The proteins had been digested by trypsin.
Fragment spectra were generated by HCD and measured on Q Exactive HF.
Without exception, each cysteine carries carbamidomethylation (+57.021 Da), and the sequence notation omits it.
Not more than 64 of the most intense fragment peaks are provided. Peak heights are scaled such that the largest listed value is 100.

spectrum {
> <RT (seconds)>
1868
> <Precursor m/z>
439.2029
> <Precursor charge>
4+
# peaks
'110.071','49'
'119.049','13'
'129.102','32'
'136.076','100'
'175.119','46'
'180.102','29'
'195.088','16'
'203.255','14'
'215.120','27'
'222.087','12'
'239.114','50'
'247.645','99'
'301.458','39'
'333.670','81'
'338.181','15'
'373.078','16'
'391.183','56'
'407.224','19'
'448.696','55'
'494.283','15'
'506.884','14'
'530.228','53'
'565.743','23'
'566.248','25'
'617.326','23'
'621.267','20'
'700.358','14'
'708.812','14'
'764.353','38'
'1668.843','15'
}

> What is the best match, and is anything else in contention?
VTHTGQAYDDGDYRR [near certain, 99%]

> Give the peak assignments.
  175.12 y(1)
  494.28 y(3)
  247.65 y(3)++
  333.67 y(5)++
  391.18 y(6)++
  448.70 y(7)++
  530.23 y(8)++
  565.74 y(9)++
  708.81 y(12)++
  338.18 b(3)
  621.27 y(10)-NH3++
  239.11 TH internal
  110.07 imm H
  136.08 imm Y
  566.25 y(9)++ 13C

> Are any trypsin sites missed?
The sequence shows 1: after R14.

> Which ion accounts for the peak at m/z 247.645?
The identity of the m/z 247.645 peak is y(3)++: the last 3 residues (YRR), charge 2+.

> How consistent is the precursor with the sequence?
The computed m/z is 439.2027; the error is therefore +0.5 ppm.

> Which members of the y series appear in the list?
y1, y3, y5, y6, y7, y8, y9 and y12.